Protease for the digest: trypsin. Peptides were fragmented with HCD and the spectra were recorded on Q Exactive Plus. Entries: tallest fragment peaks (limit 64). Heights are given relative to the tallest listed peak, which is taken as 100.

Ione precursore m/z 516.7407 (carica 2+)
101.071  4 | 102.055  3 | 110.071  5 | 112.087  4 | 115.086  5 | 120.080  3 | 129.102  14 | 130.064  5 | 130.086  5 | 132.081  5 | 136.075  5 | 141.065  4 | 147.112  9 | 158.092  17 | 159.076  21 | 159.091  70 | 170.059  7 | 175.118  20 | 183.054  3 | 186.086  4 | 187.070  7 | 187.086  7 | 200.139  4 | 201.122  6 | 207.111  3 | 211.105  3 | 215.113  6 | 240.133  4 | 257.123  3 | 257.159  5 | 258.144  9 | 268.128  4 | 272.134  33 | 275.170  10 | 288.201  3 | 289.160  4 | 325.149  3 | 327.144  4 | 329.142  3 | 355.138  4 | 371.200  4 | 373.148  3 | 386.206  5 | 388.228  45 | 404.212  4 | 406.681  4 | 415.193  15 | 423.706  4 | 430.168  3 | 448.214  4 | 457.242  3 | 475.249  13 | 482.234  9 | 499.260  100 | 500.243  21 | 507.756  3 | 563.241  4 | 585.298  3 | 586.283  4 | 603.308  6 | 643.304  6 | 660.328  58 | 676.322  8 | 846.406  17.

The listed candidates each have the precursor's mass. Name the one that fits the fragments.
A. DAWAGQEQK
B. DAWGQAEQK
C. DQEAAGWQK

Answer: B

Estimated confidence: 0.99
Identified fragments: immonium Q (101.071); immonium E (102.055); y1-H2O (129.102); y1-NH3 (130.086); y1 (147.112); internal GQ-CO (158.092); a2 (159.076); immonium W (159.091); internal GQ (186.086); b2 (187.070); internal GQA (257.123); y2-H2O (257.159); y2-NH3 (258.144); y2 (275.170); internal QAE (329.142); b3-H2O (355.138); b3 (373.148); y3 (404.212); y7-NH3²⁺ (415.193); y7²⁺ (423.706); b4 (430.168); y4-H2O (457.242); y4 (475.249); y5-H2O (585.298); y5-NH3 (586.283); y5 (603.308); y6-NH3 (643.304); y6 (660.328); y7 (846.406)